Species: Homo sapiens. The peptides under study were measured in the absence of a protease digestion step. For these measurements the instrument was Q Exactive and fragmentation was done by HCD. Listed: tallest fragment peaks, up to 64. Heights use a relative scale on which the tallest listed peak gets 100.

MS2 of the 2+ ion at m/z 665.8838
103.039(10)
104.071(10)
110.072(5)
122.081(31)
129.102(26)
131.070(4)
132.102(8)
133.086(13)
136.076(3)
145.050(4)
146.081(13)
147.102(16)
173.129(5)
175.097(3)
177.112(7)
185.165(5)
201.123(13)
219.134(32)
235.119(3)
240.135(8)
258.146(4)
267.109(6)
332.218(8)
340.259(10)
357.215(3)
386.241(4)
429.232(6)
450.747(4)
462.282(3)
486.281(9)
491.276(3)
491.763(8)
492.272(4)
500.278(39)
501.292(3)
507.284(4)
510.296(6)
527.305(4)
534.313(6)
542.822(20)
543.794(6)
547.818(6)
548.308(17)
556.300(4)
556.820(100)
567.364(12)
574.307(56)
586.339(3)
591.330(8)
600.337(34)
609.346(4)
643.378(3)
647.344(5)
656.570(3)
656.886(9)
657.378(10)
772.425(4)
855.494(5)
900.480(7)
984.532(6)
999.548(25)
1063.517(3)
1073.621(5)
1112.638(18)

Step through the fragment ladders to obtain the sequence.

From precursor m/z 665.8838 and charge 2+, the neutral mass comes to 1329.753 Da.

y ladder, read from the C-terminal end, beginning with water plus a proton (19.018):
y1 132.102: +113.084 = L/I
y2 219.134: +87.032 = S
y3 332.218: +113.084 = L/I
y 1073.621: +741.403 = an unresolved gap
Remaining mass between the last y ion and MH+: 257.14 = a mass that would fit E + K, or R + T

b fragments, read from the N-terminus, starting with one proton (1.007):
b2 258.146: +257.139 = a mass that would fit E + K, or R + T
b3 386.241: +128.095 = K
b5 643.378: +257.137 = a mass that would fit E + K, or R + T
b6 772.425: +129.047 = E
b7 900.480: +128.055 = Q
b8 999.548: +99.068 = V
b9 1112.638: +113.090 = L/I
MH+ less water exceeds the last b ion by 200.11, corresponding to a mass that would fit L/I + S, or T + V

So far the sequence reads <gap 257.139>K<gap 257.137>EQVLSL, with masses in place of the unread parts. Read L as L or I.

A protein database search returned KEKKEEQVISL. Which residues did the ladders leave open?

The gap of 257.139 is KE, calculated 257.138.
The gap of 257.137 is KE, calculated 257.138.
Whole peptide: calculated 1329.750 Da, measured 1329.753.

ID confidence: firm
Annotation:
132.102	y1 +L
219.134	y2 +S
332.218	y3 +I
1073.621	y9
258.146	b2 +KE
386.241	b3 +K
643.378	b5 +KE
772.425	b6 +E
900.480	b7 +Q
450.747	b7++
999.548	b8 +V
500.278	b8++
1112.638	b9 +I
556.820	b9++
600.337	b10++ +S
201.123	y2-H2O
240.135	b2-H2O
491.276	b8-H2O++
491.763	b8-NH3++
547.818	b9-H2O++
548.308	b9-NH3++
591.330	b10-H2O++